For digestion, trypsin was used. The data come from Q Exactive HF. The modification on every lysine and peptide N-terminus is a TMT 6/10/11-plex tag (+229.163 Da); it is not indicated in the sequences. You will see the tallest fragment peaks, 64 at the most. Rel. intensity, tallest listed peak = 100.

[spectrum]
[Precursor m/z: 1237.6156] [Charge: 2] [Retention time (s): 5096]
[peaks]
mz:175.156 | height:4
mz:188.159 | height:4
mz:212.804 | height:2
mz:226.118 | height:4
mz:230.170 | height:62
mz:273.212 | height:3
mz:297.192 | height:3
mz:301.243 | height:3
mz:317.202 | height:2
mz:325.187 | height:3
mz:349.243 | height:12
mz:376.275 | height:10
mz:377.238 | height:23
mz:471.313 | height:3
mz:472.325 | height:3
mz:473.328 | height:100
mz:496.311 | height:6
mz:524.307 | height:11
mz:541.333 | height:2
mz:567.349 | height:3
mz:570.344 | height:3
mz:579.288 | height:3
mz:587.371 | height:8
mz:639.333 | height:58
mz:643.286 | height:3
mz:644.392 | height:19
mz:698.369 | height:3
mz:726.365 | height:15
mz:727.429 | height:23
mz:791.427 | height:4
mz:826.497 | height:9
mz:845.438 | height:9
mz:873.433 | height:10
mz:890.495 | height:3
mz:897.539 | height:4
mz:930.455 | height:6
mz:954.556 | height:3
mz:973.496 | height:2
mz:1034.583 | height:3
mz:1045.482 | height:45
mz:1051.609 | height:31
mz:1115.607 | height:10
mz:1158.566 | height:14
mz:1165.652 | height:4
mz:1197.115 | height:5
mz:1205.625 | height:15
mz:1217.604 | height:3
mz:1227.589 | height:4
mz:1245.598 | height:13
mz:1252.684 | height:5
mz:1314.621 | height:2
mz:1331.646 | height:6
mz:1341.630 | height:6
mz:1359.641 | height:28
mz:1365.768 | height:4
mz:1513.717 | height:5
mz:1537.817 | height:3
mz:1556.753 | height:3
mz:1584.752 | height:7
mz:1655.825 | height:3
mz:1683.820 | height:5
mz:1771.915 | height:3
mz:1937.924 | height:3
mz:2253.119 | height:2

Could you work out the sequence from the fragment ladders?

The neutral mass is 2473.217 Da for the 2+ precursor at m/z 1237.6156.

The y ions, taken from the C-terminus, build up from water plus a proton (19.018):
y1 376.275: +357.257 = K(+229.16)
y2 473.328: +97.053 = P
y3 587.371: +114.043 = N
y4 644.392: +57.021 = G
y5 791.427: +147.035 = M(+15.99)
y6 890.495: +99.068 = V
y ion 1115.607: +225.112 = a mass that would fit P + Q
MH+ exceeds the last y ion by 1358.62, corresponding to a gap of unknown composition

Series: b; read from: N-terminus; start: a proton (1.007):
b1 377.238: +376.231 = F with the terminal +229.16
b2 524.307: +147.069 = F
b3 639.333: +115.026 = D
b4 726.365: +87.032 = S
b5 873.433: +147.068 = F
b6 930.455: +57.022 = G
b7 1045.482: +115.027 = D
b8 1158.566: +113.084 = L/I
b9 1245.598: +87.032 = S
b10 1359.641: +114.043 = N
b12 1513.717: +154.076 = a mass that would fit G + P
b13 1584.752: +71.035 = A
b14 1683.820: +99.068 = V

These singly charged ions give only part of the sequence: FFDSFGDLSN[154.076 Da]AVM[Oxidation]GNPK. Read L as L or I.

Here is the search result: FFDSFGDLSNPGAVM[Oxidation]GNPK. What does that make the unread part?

The gap of 154.076 is PG, calculated 154.074.
Calculated mass 2473.235 Da; observed 2473.217 Da.

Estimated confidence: 0.99
Matched peaks:
| m/z | ion |
|---|---|
| 376.275 | y1 +K |
| 473.328 | y2 +P |
| 587.371 | y3 +N |
| 644.392 | y4 +G |
| 791.427 | y5 +M[Oxidation] |
| 890.495 | y6 +V |
| 1115.607 | y9 +PGA |
| 377.238 | b1 +F |
| 524.307 | b2 +F |
| 639.333 | b3 +D |
| 726.365 | b4 +S |
| 873.433 | b5 +F |
| 930.455 | b6 +G |
| 1045.482 | b7 +D |
| 1158.566 | b8 +L |
| 1245.598 | b9 +S |
| 1359.641 | b10 +N |
| 1513.717 | b12 +PG |
| 1584.752 | b13 +A |
| 1683.820 | b14 +V |
| 570.344 | y3-NH3 |
| 727.429 | y5-CH4SO |
| 826.497 | y6-CH4SO |
| 897.539 | y7-CH4SO |
| 954.556 | y8-CH4SO |
| 1051.609 | y9-CH4SO |
| 1165.652 | y10-CH4SO |
| 1252.684 | y11-CH4SO |
| 1365.768 | y12-CH4SO |
| 1537.817 | y14-CH4SO |
| 1771.915 | y16-CH4SO |
| 1227.589 | b9-H2O |
| 1341.630 | b10-H2O |
| 1937.924 | b17-CH4SO |
| 349.243 | a1 |
| 496.311 | a2 |
| 698.369 | a4 |
| 845.438 | a5 |
| 1217.604 | a9 |
| 1331.646 | a10 |
| 1556.753 | a13 |
| 1655.825 | a14 |
| 1205.625 | precursor-CH4SO²⁺ |
| 226.118 | internal PGA |
| 325.187 | internal PGAV |
| 230.170 | cleaved tag |